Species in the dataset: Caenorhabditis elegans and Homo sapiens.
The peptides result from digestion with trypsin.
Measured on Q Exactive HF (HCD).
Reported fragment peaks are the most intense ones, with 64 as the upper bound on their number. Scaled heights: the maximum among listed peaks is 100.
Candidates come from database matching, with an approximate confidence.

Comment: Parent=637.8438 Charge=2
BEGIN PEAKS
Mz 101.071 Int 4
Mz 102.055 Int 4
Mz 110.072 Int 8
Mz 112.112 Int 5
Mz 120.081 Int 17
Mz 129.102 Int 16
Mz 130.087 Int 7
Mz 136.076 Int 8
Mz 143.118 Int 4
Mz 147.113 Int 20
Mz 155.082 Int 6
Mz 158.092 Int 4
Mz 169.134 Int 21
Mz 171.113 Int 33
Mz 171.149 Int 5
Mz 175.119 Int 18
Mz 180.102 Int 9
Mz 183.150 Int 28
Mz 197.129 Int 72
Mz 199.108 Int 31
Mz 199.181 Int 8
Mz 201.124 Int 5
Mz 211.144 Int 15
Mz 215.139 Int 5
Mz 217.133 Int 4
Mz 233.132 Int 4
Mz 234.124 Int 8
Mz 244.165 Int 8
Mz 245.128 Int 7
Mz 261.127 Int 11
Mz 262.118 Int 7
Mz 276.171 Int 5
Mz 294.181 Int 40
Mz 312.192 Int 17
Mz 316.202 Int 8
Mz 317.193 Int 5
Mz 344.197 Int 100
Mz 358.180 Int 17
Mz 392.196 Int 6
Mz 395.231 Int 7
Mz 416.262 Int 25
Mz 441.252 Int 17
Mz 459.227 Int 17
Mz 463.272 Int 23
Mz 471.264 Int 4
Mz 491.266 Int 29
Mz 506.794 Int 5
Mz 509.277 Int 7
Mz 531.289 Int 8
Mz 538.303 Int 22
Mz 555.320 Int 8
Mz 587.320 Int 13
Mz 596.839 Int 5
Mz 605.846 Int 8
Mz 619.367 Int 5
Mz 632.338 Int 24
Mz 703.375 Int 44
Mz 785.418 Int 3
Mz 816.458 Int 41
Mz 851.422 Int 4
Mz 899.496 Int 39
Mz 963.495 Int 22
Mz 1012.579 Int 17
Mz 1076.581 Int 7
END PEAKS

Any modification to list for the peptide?
Yes, as follows: oxidation on M4.

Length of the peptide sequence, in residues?
It has 12 residues.

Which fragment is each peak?
y1 +R 175.119 | y3 +AA 317.193 | y4 +V 416.262 | y5 +D 531.289 | y6 +T 632.338 | y7 +A 703.375 | y8 +L 816.458 | y9 +M[Oxidation] 963.495 | y10 +I 1076.581 | y11^2 +P 587.320 | b2 +TP 199.108 | b3 +I 312.192 | b4 +M[Oxidation] 459.227 | y1-NH3 158.092 | y9-CH4SO 899.496 | y10-CH4SO 1012.579 | y11-CH4SO^2 555.320 | b3-H2O 294.181 | b4-CH4SO 395.231 | a2 171.113 | prec-CH4SO^2 605.846 | internal-PIM[Oxidation] 358.180 | internal-PIM[Oxidation]L 471.264

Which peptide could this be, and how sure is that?
TPIM[Oxidation]LATDVAAR
Probability: 99%

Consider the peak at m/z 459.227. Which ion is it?
The signal at m/z 459.227 corresponds to b4, namely the first 4 residues (TPIM), charge 1+.